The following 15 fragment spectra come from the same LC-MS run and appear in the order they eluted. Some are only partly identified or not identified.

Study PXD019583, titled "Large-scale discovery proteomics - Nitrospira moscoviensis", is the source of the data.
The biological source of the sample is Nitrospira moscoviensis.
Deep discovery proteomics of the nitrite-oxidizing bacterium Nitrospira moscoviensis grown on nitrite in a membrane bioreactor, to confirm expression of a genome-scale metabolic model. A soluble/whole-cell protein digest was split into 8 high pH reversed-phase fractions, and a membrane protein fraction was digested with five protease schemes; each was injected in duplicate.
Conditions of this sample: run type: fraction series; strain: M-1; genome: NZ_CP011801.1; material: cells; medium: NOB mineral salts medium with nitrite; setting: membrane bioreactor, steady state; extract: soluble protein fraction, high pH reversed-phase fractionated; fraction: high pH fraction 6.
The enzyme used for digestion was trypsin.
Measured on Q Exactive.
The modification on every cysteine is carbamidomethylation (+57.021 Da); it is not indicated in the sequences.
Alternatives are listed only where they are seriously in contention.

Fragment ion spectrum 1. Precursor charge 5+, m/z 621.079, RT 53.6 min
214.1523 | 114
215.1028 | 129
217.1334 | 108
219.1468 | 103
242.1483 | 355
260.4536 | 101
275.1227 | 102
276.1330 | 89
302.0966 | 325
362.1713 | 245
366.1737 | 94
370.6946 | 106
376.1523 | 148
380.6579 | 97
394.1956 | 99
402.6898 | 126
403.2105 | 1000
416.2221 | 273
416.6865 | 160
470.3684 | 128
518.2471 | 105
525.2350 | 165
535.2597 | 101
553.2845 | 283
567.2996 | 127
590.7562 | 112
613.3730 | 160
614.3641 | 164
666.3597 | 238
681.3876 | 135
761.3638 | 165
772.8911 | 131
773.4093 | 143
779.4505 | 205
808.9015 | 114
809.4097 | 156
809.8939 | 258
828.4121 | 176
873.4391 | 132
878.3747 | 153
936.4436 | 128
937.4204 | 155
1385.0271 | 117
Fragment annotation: 403.2105: y3 +PMR, 518.2471: y4 +D, 878.3747: y15^2, 302.0966: b3 +DGE
Peptide: DGEVFLHHCHISPYSHGNIMNHDPMR picked at isotope +1
ID confidence: 60%
Neutral mass: 3100.359 Da (M+1 peak)

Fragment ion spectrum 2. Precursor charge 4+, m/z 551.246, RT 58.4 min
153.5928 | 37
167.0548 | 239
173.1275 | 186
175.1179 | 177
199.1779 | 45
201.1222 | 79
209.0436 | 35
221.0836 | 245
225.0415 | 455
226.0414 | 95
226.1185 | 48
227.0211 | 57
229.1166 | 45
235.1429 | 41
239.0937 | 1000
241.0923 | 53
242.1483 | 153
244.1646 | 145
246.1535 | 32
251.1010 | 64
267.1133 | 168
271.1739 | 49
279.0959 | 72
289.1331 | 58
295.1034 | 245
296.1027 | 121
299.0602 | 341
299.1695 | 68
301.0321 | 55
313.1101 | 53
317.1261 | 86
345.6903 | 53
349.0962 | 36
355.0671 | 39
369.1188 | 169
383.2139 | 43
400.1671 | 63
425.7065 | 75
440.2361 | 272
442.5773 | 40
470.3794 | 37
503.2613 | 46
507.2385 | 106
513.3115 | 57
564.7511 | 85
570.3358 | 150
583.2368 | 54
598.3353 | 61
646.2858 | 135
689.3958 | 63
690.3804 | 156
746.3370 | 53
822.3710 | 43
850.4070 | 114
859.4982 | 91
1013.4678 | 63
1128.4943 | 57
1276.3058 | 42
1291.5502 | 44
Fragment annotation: 175.1179: y1 +R, 246.1535: y2 +A, 383.2139: y3 +H, 440.2361: y4 +G, 690.3804: y6 +HI, 345.6903: y6^2, 850.4070: y7 +C, 425.7065: y7^2, 1013.4678: y8 +Y, 507.2385: y8^2, 1128.4943: y9 +D, 564.7511: y9^2, 1291.5502: y10 +Y, 646.2858: y10^2, 746.3370: y12^2 +TV, 267.1133: a2, 317.1261: int VCG
Peptide: MYVCGVTVYDYCHIGHAR picked at isotope +1
ID confidence: 99%
Modified residues: only the fixed ones
Calculated monoisotopic mass: 2199.9652 Da
Backbone bonds with an ion: 10 of 17
Neutral mass: 2200.955 Da (M+1 peak)

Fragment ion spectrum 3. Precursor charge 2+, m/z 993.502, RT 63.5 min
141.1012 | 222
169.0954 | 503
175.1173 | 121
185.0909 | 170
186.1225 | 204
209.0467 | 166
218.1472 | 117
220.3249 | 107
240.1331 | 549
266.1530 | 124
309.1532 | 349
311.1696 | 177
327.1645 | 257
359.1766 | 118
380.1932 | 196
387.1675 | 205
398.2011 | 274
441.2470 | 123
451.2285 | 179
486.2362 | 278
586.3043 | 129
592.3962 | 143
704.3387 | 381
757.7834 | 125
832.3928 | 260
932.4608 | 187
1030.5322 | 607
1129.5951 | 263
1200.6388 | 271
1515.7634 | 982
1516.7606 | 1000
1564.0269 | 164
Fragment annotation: 175.1173: y1 +R, 704.3387: y6, 832.3928: y7 +Q, 1030.5322: y9 +VV, 1129.5951: y10 +V, 1200.6388: y11 +A, 1515.7634: y14 +PSM, 327.1645: b4, 398.2011: b5 +A, 309.1532: b4-H2O, 380.1932: b5-H2O, 451.2285: b6-H2O, 141.1012: int AP-CO, 169.0954: int AP, 185.0909: int PS, 240.1331: int AAP, 311.1696: int AAPA, 387.1675: int APSM, 486.2362: int PSMAV, 1516.7606: y14+i
Peptide: SAAPAAPSMAVVVQPTMEAR picked at isotope +2
ID confidence: 90%
Modified residues: none
Calculated monoisotopic mass: 1982.9918 Da
Backbone bonds with an ion: 9 of 19
Neutral mass: 1984.989 Da (M+2 peak)

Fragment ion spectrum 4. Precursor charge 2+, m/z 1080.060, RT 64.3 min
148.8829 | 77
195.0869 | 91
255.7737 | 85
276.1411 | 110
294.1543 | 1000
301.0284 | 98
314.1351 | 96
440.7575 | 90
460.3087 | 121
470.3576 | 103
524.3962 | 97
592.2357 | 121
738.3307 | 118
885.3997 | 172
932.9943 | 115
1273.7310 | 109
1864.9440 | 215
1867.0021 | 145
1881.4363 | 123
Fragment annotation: 460.3087: y4, 1273.7310: y12, 1864.9440: y17, 932.9943: y17^2, 294.1543: b3 +VGH, 738.3307: b7, 885.3997: b8 +F, 276.1411: b3-H2O, 195.0869: int GH, 314.1351: int PSE
Peptide: VGHPSEMFSVGDKVEVTVLK picked at isotope +1
ID confidence: 60%
Neutral mass: 2158.105 Da (M+1 peak)

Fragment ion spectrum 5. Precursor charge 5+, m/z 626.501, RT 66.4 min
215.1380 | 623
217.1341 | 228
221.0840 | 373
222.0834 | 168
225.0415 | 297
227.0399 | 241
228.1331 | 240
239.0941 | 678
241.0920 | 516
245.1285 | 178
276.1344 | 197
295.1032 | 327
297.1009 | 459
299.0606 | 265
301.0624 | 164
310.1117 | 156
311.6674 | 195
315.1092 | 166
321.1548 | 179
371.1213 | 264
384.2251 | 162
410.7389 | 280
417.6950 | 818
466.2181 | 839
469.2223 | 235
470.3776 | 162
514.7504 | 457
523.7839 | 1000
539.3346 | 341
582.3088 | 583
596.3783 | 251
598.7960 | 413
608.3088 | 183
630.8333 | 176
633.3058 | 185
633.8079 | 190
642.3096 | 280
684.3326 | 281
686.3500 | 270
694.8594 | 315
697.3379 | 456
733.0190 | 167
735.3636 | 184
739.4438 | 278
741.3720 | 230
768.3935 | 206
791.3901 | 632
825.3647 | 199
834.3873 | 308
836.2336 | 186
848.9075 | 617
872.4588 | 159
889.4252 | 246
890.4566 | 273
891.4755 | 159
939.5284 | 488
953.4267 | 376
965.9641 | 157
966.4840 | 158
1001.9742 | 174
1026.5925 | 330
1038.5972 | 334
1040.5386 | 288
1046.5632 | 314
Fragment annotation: 469.2223: y3 +MYR, 582.3088: y4 +L, 697.3379: y5 +D, 684.3326: y10^2, 791.3901: y12^2 +TL, 848.9075: y13^2 +D, 965.9641: y15^2 +SF, 310.1117: b3 +DGH, 834.3873: b8, 417.6950: b8^2, 466.2181: b9^2 +P, 514.7504: b10^2 +P, 598.7960: b12^2 +PA, 642.3096: b13^2 +S, 321.1548: y2-NH3, 633.3058: b13-H2O^2, 633.8079: b13-NH3^2, 953.4267: b18-NH3^2
Peptide: DGHAERPAPPPASFDTLYRDHVDLMYR picked at isotope +2
ID confidence: 90%
Modified residues: none
Calculated monoisotopic mass: 3125.4778 Da
Backbone bonds with an ion: 12 of 26
Neutral mass: 3127.469 Da (M+2 peak)

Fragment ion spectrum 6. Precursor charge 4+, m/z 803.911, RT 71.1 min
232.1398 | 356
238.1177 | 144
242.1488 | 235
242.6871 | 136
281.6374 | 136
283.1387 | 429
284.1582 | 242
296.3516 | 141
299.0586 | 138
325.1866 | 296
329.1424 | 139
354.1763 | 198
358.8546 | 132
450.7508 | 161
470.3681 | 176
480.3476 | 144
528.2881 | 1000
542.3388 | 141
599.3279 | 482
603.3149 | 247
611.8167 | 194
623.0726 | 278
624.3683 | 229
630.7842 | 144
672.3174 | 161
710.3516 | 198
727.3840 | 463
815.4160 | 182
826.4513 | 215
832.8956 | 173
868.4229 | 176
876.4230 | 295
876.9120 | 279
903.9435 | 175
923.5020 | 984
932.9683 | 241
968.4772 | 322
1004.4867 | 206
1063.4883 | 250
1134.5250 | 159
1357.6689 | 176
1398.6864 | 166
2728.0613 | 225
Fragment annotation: 232.1398: y2 +GR, 528.2881: y5 +PAQ, 599.3279: y6 +A, 727.3840: y7 +Q, 826.4513: y8 +V, 923.5020: y9 +P, 603.3149: y12^2 +PNA, 450.7508: b8^2, 932.9683: b17^2, 968.4772: b18^2 +A, 710.3516: y7-NH3, 242.1488: int IGA, 283.1387: int APN, 325.1866: int PVQ, 354.1763: int AAPN
Peptide: ISPFTEKPAWHDGLDIGAAPNAPVQAPAQGR picked at isotope +1
ID confidence: 90%
Modified residues: none
Calculated monoisotopic mass: 3210.6210 Da
Backbone bonds with an ion: 10 of 30
Neutral mass: 3211.615 Da (M+1 peak)

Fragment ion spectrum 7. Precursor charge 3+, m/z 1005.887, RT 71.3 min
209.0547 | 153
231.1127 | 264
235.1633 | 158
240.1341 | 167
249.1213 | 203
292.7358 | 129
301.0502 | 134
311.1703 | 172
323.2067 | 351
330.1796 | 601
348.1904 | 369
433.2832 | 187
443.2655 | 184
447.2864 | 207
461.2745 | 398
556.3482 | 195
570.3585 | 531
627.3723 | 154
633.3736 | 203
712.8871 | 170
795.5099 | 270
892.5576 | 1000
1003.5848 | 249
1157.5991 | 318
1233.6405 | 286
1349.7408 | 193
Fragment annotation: 570.3585: y6, 795.5099: y8 +PK, 892.5576: y9 +P, 1349.7408: y13, 249.1213: b2 +FT, 348.1904: b3 +V, 461.2745: b4 +L, 712.8871: b14^2, 1003.5848: y10-NH3, 231.1127: b2-H2O, 330.1796: b3-H2O, 443.2655: b4-H2O, 556.3482: b5-H2O, 240.1341: int PAA, 311.1703: int PAAA, 323.2067: int PPK
Peptide: FTVLIKPEPAAAGEAVADVDQPPKPAAALK picked at isotope +1
ID confidence: 90%
Modified residues: none
Calculated monoisotopic mass: 3013.6488 Da
Backbone bonds with an ion: 8 of 29
Neutral mass: 3014.639 Da (M+1 peak)

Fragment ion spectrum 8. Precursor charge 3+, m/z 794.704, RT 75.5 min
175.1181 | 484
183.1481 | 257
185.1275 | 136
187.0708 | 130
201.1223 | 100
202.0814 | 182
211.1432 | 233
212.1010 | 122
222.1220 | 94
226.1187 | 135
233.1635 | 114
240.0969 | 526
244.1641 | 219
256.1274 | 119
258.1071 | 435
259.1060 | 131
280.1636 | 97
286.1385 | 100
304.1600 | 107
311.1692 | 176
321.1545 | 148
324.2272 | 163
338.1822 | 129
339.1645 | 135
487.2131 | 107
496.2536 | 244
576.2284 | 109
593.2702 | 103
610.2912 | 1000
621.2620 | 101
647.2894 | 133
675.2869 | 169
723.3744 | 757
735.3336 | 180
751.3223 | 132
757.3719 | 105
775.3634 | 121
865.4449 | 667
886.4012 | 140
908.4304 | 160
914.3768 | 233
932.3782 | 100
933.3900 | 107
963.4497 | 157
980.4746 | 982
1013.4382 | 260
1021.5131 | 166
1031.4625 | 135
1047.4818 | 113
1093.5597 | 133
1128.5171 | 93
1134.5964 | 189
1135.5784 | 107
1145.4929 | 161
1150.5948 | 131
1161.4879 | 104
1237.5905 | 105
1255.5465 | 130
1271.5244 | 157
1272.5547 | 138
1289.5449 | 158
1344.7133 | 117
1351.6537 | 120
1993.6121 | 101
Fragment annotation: 175.1181: y1 +R, 338.1822: y2 +Y, 496.2536: y4 +GT, 610.2912: y5 +N, 723.3744: y6 +L, 865.4449: y8 +AA, 980.4746: y9 +D, 1093.5597: y10 +I, 1150.5948: y11 +G, 1351.6537: y13 +NS, 258.1071: b2 +EQ, 932.3782: b7, 1031.4625: b8 +V, 1145.4929: b9 +N, 1289.5449: b11 +SG, 321.1545: y2-NH3, 593.2702: y5-NH3, 963.4497: y9-NH3, 240.0969: b2-H2O, 339.1645: b3-H2O, 751.3223: b6-H2O, 914.3768: b7-H2O, 1013.4382: b8-H2O, 1271.5244: b11-H2O, 185.1275: int AL, 187.0708: int DA, 202.0814: int NS, 286.1385: int GID
Peptide: EQVGW[Dioxidation]HYVNSGIDAALNGTYR
ID confidence: 85%
Modified residues: dioxidation on W5
Calculated monoisotopic mass: 2381.1036 Da
Backbone bonds with an ion: 13 of 20
Neutral mass: 2381.090 Da

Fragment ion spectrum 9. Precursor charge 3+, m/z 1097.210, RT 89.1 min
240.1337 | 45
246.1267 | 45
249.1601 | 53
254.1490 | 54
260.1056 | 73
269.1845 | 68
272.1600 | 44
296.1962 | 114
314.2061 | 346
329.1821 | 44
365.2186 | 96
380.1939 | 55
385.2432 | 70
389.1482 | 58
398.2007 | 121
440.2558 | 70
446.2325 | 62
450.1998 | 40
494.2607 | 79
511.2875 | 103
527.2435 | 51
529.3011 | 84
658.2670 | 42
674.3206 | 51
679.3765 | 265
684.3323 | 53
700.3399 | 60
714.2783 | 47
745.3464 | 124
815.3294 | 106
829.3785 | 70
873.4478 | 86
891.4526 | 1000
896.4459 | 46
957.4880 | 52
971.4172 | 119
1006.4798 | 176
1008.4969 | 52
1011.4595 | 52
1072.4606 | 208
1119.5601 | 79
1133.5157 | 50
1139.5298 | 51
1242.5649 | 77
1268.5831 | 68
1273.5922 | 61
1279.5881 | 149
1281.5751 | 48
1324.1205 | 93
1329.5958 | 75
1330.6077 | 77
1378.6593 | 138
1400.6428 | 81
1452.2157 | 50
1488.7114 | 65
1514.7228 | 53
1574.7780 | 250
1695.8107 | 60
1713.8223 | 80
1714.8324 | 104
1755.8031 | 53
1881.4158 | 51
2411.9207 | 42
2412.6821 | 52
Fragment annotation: 365.2186: y3 +FAK, 494.2607: y4 +E, 679.3765: y6 +GK, 891.4526: y8 +PD, 446.2325: y8^2, 1006.4798: y9 +D, 1119.5601: y10 +L, 1279.5881: y11 +C, 1378.6593: y12 +V, 1574.7780: y14 +PV, 1452.2157: y28^2, 314.2061: b3 +SLL, 385.2432: b4 +A, 529.3011: b6 +SG, 1713.8223: b18, 873.4478: y8-H2O, 296.1962: b3-H2O, 511.2875: b6-H2O, 1695.8107: b18-H2O, 254.1490: int LAS-H2O, 260.1056: int VC, 272.1600: int LAS, 329.1821: int LASG, 389.1482: int CLD, 398.2007: int PDGK, 527.2435: int PDGKE, 684.3323: int PVVCLD, 1714.8324: b18+i
Peptide: SLLASGITGVTGHFEAGDPVVCLDPDGKEFAK picked at isotope +2
ID confidence: 90%
Modified residues: only the fixed ones
Calculated monoisotopic mass: 3286.6180 Da
Backbone bonds with an ion: 12 of 31
Neutral mass: 3288.608 Da (M+2 peak)

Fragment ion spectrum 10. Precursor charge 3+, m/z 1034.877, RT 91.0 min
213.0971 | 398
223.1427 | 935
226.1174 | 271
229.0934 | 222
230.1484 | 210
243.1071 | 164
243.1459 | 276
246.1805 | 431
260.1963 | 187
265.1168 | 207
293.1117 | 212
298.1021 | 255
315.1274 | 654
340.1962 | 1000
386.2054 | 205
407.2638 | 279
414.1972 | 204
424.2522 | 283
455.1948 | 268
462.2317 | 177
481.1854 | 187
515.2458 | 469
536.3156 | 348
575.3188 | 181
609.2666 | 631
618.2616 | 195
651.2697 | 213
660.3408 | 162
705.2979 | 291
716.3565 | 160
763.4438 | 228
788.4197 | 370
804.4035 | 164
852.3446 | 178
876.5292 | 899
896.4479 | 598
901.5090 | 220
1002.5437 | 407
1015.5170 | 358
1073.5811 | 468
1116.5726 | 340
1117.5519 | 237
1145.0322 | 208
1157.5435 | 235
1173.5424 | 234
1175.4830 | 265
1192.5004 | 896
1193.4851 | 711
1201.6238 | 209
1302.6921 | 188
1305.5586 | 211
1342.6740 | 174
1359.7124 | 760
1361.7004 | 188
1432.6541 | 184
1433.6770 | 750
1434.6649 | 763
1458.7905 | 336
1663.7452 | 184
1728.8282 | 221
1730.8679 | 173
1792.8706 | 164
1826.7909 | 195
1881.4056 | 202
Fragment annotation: 462.2317: y4, 575.3188: y5 +L, 788.4197: y7 +NV, 901.5090: y8 +L, 1002.5437: y9 +T, 1073.5811: y10 +A, 1201.6238: y11 +Q, 1302.6921: y12 +T, 1359.7124: y13 +G, 1458.7905: y14 +V, 609.2666: b5, 1015.5170: b9, 1116.5726: b10 +T, 386.2054: y7-NH3^2, 1342.6740: y13-NH3, 1361.7004: b26-H2O^2, 230.1484: a2, 407.2638: int PPLV, 414.1972: int PTSQ
Peptide: KEMGYPPLVTPTSQIVGTQATLNVLTGER picked at isotope +2
ID confidence: 70%
Runners-up: KEMGYPPLVTPTSQ[Deamidated]IVGTQATLNVLTGER picked at isotope +1, 20%
Neutral mass: 3101.609 Da (M+2 peak)

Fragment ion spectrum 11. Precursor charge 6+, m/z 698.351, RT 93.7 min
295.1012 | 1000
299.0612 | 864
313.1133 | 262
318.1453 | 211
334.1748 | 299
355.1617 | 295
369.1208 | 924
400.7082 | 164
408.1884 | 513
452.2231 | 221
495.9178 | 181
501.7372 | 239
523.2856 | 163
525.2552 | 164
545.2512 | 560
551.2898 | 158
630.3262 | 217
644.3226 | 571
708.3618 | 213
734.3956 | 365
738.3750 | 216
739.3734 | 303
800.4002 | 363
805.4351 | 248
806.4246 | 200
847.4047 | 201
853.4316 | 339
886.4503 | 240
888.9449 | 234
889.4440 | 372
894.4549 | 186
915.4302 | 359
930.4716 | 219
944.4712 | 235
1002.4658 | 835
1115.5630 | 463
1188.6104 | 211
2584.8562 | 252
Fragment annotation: 408.1884: y3 +CTK, 545.2512: y4 +H, 644.3226: y5 +V, 800.4002: y7 +GV, 400.7082: y7^2, 915.4302: y8 +D, 1002.4658: y9 +S, 501.7372: y9^2, 1115.5630: y10 +L, 355.1617: int PEQ, 452.2231: int NTVH, 630.3262: int PEQFK
Peptide: MNTVHVGETVPEQFKLDLKAEQEM[Oxidation]LALLSDGVVHCTK picked at isotope +2
ID confidence: 45%
Runners-up: M[Oxidation]NTVHVGETVPEQFKLDLKAEQEMLALLSDGVVHCTK picked at isotope +2, 10%
Neutral mass: 4184.062 Da (M+2 peak)

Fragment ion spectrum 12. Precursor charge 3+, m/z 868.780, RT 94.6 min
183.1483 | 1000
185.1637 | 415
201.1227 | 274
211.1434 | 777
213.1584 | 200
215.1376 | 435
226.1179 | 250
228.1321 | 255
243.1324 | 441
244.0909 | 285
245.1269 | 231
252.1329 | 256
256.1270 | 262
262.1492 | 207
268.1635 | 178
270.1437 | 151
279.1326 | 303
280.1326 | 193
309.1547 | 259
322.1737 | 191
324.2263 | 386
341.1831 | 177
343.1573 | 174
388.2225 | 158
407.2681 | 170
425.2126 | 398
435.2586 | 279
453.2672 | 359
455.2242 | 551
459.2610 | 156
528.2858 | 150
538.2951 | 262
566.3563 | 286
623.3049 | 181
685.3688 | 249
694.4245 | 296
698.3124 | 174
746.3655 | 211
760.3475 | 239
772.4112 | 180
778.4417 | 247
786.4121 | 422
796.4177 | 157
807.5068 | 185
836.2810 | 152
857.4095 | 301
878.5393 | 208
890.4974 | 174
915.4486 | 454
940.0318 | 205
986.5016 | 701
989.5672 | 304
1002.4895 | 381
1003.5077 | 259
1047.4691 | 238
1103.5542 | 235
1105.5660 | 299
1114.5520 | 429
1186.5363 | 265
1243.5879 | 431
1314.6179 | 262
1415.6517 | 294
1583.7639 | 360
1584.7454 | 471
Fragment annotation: 262.1492: y2 +SR, 425.2126: y3 +Y, 538.2951: y4 +I, 685.3688: y5 +F, 786.4121: y6 +T, 915.4486: y7 +E, 986.5016: y8 +A, 1114.5520: y9 +Q, 1243.5879: y10 +E, 1314.6179: y11 +A, 1415.6517: y12 +T, 1583.7639: y14 +PA, 243.1324: b2 +EL, 453.2672: b4 +PI, 566.3563: b5 +L, 245.1269: y2-NH3, 322.1737: b3-H2O, 435.2586: b4-H2O, 215.1376: a2, 252.1329: int PAT-H2O, 256.1270: int PAS, 270.1437: int PAT, 324.2263: int LPI, 341.1831: int PATA, 455.2242: int PASAQ
Peptide: ELPILPASAQPATAEQAETFIYSR picked at isotope +1
ID confidence: 98%
Modified residues: none
Calculated monoisotopic mass: 2602.3279 Da
Backbone bonds with an ion: 15 of 23
Neutral mass: 2603.318 Da (M+1 peak)

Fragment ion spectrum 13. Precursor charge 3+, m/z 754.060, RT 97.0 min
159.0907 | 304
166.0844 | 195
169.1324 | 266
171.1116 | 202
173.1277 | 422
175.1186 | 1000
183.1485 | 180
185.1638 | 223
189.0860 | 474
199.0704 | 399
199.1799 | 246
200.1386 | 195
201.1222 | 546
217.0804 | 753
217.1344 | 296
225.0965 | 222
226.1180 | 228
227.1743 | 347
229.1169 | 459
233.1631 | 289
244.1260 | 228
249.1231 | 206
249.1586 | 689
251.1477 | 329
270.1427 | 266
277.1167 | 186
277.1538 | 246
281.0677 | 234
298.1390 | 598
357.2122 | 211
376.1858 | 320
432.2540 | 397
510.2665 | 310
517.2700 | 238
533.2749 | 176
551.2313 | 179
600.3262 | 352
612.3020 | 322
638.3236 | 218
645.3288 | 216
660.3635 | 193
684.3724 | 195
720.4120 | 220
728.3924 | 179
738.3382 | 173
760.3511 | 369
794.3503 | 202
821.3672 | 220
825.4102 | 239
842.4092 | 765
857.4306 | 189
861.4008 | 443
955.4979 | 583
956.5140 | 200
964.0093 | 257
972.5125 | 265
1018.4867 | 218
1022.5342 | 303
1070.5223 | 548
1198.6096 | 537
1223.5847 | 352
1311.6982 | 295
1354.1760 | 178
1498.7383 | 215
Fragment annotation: 175.1186: y1 +R, 510.2665: y4 +YAT, 638.3236: y5 +Q, 842.4092: y7 +GF, 955.4979: y8 +I, 1070.5223: y9 +D, 1198.6096: y10 +K, 1311.6982: y11 +I, 720.4120: y12^2 +K, 972.5125: y16^2, 217.0804: b2 +DT, 964.0093: y16-NH3^2, 199.0704: b2-H2O, 298.1390: b3-H2O, 189.0860: a2, 357.2122: int LDK, 376.1858: int VEF
Peptide: DTVEFLDKIKDIGFQYATR picked at isotope +1
ID confidence: 99%
Modified residues: none
Calculated monoisotopic mass: 2258.1583 Da
Backbone bonds with an ion: 11 of 18
Neutral mass: 2259.158 Da (M+1 peak)

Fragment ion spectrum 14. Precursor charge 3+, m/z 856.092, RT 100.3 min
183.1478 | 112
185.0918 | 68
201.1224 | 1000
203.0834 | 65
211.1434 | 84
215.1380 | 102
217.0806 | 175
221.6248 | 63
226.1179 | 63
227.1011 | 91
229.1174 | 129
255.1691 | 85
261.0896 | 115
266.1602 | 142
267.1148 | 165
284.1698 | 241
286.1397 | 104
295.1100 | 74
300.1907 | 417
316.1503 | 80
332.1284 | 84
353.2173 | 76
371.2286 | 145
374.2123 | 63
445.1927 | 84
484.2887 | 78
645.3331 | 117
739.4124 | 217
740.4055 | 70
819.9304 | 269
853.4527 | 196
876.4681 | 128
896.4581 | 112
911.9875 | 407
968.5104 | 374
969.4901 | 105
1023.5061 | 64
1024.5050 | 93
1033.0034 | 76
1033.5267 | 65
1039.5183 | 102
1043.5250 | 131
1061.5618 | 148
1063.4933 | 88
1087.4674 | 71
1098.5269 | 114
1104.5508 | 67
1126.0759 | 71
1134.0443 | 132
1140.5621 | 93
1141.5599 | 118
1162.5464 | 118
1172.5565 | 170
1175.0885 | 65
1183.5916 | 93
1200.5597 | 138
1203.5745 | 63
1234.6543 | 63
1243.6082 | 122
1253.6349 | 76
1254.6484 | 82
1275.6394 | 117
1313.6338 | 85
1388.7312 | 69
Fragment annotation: 284.1698: y2 +HK, 484.2887: y4 +SL, 739.4124: y7 +PSA, 853.4527: y8 +N, 1039.5183: y10 +AD, 1140.5621: y11 +T, 1253.6349: y12 +L, 740.4055: y14^2 +LL, 968.5104: y18^2, 1033.0034: y19^2 +E, 1098.5269: y20^2 +M, 1134.0443: y21^2 +A, 1183.5916: y22^2 +V, 201.1224: b2 +SI, 300.1907: b3 +V, 371.2286: b4 +A, 1087.4674: b10, 1200.5597: b11 +L, 1313.6338: b12 +L, 266.1602: y2-H2O, 1024.5050: y19-NH3^2, 1175.0885: y22-NH3^2, 353.2173: b4-H2O, 1172.5565: a11, 185.0918: int PS, 203.0834: int AM, 215.1380: int LT, 261.0896: int ME, 332.1284: int AME, 1141.5599: y11+i, 1254.6484: y12+i
Peptide: SIVAMEYVDGLLLTADNPSASLHK with a sodium ion in place of a proton (+21.982 Da) (unlocalised)
ID confidence: 90%
Neutral mass: 2565.254 Da

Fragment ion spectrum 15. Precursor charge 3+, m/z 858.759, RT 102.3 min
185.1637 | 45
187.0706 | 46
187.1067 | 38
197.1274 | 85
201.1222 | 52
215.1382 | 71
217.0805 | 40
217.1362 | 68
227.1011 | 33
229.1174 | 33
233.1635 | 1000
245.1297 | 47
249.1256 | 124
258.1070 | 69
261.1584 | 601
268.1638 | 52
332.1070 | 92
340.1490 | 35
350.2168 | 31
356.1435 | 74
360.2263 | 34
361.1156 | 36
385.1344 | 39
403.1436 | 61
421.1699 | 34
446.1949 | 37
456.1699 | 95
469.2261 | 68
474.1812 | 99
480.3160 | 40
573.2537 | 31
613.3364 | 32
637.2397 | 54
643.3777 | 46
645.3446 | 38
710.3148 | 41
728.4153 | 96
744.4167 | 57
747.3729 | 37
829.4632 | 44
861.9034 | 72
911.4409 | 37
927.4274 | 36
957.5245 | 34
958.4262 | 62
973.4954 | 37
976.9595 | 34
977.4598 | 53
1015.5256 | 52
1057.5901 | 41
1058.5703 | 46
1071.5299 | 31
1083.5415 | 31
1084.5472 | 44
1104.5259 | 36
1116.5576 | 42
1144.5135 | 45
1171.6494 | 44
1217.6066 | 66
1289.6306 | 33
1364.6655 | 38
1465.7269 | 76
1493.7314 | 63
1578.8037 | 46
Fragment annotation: 249.1256: y2 +MV, 1071.5299: y10, 1364.6655: y13 +GHV, 1465.7269: y14 +T, 1578.8037: y15 +I, 261.1584: b2 +FL, 360.2263: b3 +V, 233.1635: a2, 187.0706: int DA, 187.1067: int VS, 197.1274: int IT-H2O, 215.1382: int IT, 217.0805: int SE, 217.1362: int ML-CO, 245.1297: int ML, 258.1070: int DAA, 332.1070: int SED, 350.2168: int HVL, 361.1156: int N[Deamidated]GGM, 403.1436: int SEDA, 421.1699: int DAAY
Peptide: FLVSEDAAYITGHVLHVN[Deamidated]GGMLMV
ID confidence: 80%
Neutral mass: 2573.255 Da